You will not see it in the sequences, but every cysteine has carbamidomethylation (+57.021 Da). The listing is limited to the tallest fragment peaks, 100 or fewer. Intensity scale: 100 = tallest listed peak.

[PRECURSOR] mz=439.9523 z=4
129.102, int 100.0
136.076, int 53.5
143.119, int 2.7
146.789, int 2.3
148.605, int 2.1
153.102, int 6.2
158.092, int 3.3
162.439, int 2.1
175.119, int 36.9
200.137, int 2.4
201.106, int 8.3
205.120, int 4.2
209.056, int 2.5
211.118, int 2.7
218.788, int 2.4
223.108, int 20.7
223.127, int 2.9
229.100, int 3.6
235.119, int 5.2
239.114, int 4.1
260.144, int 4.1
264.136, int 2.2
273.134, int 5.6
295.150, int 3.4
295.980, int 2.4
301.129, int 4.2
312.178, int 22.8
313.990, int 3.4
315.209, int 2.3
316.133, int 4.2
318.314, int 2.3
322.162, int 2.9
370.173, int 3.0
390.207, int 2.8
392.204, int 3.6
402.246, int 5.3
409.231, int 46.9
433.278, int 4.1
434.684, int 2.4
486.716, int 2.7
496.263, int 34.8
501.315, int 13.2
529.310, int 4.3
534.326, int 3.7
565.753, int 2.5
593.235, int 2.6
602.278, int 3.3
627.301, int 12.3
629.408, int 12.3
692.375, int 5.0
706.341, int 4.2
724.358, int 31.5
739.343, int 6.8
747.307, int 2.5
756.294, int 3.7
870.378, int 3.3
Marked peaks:
| m/z | ion |
|---|---|
| 136.076 | imm(Y) |
| 409.231 | y3 |
| 175.119 | y1 |
| 496.263 | y4 |
| 724.358 | y6 |
| 312.178 | y2 |
| 627.301 | y5 |
| 201.106 | PM-28 internal |
| 273.134 | HY-28 internal |
| 235.119 | PH internal |
| 301.129 | HY internal |
| 205.120 | y3(2+) |
| 316.133 | PMS internal |
| 706.341 | y6-18 |
| 260.144 | b2 |
| 239.114 | TH internal |
| 229.100 | PM internal |
| 392.204 | y3-17 |
| 295.150 | y2-17 |
| 870.378 | b7 |
| 158.092 | y1-17 |
| 211.118 | TH-28 internal |
| 565.753 | b9(2+) |
Peptide call: MKENETHYPMSPHR
Assignment confidence: high, 98%
Mods: none
Molecular formula: C74H113N23O23S2
Calculated monoisotopic mass: 1755.7821 Da
Precursor mass error: -1.1 ppm
Matched intensity: 56%
Cleavages seen: 8 of 13
Protein: Ribosomal protein L9 domain-containing protein (LtaPh_0802300, A0A640K9C0)
Taxon: Leishmania tarentolae
Measured neutral mass: 1755.780 Da

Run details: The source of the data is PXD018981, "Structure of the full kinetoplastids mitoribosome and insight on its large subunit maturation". Organisms in this study: Leishmania tarentolae and Trypanosoma cruzi cruzi. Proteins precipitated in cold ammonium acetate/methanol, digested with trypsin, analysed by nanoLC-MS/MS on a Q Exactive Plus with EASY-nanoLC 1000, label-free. Proteolytic enzyme: trypsin. The spectra were recorded with HCD fragmentation.